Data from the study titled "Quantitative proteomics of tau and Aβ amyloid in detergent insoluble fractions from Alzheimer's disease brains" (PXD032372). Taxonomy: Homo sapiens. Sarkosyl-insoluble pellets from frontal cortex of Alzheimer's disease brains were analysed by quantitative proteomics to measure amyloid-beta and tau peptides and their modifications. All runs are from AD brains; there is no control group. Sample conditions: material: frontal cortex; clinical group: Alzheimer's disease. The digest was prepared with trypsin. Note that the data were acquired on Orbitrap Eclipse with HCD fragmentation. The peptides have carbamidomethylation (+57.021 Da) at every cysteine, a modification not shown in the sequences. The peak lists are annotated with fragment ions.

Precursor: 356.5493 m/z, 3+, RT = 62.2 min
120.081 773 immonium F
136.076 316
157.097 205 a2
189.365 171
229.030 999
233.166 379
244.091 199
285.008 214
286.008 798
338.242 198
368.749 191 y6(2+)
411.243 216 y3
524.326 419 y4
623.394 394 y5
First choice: SPFLVLHVR
Confidence in the match: 99%
Mods: none; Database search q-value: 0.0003; Species: Homo sapiens; Observed mass: 1066.626 Da; Stretches of unproven order: S1-F3, H7-R9